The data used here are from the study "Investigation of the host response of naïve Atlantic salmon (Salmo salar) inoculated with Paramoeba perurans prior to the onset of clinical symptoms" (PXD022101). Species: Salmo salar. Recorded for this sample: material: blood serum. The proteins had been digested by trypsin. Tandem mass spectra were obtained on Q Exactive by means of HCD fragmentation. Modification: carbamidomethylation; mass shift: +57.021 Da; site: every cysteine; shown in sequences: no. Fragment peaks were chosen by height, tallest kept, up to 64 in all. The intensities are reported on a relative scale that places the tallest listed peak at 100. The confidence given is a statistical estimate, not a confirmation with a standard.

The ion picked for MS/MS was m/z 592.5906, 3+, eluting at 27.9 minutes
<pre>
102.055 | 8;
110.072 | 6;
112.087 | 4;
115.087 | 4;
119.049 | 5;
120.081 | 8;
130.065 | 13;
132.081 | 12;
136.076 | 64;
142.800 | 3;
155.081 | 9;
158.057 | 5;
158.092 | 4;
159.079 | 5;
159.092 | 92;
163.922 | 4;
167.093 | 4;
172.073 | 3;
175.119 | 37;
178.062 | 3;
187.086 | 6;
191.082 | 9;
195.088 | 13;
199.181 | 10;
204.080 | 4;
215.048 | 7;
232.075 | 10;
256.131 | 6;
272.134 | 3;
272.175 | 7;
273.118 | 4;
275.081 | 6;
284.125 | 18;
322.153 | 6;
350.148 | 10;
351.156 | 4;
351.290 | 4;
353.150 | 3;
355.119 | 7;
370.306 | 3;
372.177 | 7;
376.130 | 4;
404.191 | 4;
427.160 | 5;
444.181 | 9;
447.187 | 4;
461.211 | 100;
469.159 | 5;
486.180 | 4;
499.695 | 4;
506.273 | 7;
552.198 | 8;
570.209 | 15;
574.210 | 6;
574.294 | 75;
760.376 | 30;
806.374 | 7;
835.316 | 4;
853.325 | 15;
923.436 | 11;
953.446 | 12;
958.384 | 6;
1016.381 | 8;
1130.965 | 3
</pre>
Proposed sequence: GHCNTPGEYWLGNDR (confidence 99%)
Modifications: only the fixed ones
Chemical formula: C75H106N24O25S
Precursor error: +1.0 ppm
Matched intensity: 78%
Source protein: Fibrinogen beta chain (LOC106578170, A0A1S3NAJ7)
Species: Salmo salar
Fragment ions: 102.055 imm. E, 110.072 imm. H, 112.087 imm. R-NH3, 136.076 imm. Y, 155.081 int(PG), 158.092 y1-NH3, 159.092 imm. W, 167.093 a2, 172.073 int(GN), 175.119 y1, 178.062 b3++, 195.088 b2, 256.131 int(TPG), 272.134 y2-H2O, 273.118 y2-NH3, 275.081 int(CN), 284.125 int(PGE), 322.153 int(YW-CO), 350.148 int(YW), 355.119 b3, 372.177 y6-NH3++, 376.130 int(CNT), 404.191 y3, 427.160 b8++, 444.181 y4-NH3, 447.187 int(PGEY), 461.211 y4, 469.159 b4, 499.695 b9-H2O++, 552.198 b5-H2O, 570.209 b5, 574.294 y5, 760.376 y6, 835.316 b8-H2O, 853.325 b8, 923.436 y7, 1016.381 b9